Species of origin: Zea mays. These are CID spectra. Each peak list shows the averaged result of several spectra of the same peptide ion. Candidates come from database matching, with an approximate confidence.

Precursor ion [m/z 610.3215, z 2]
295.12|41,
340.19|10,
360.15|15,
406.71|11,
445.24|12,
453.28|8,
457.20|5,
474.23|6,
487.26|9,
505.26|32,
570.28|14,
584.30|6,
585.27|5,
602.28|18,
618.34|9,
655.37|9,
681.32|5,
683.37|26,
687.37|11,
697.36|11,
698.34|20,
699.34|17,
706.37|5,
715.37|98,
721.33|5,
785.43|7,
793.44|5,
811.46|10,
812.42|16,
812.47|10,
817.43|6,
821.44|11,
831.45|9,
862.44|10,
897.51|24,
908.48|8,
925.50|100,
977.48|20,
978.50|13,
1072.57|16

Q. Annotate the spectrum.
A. {"295.12": "y2 +FE", "505.26": "y4 +PI", "618.34": "y5 +L", "977.48": "y8 +PFD", "340.19": "b3 +NKP", "487.26": "b4 +F", "602.28": "b5 +D", "715.37": "b6 +L", "812.42": "b7 +P", "406.71": "b7^2", "925.50": "b8 +I", "1072.57": "b9 +F", "697.36": "b6-H2O", "698.34": "b6-NH3", "908.48": "b8-NH3", "687.37": "a6", "897.51": "a8", "360.15": "int(PFD)", "570.28": "int(PFDLP)", "683.37": "int(PFDLPI)", "699.34": "b6-NH3 M+1", "978.50": "y8 M+1"}

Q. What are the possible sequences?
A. NKPFDLPIFE [99%]

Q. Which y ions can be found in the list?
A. y2, y4, y5 and y8.

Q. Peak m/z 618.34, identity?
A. The peak at m/z 618.34 belongs to y5, i.e. the last 5 residues (LPIFE), charge 1+.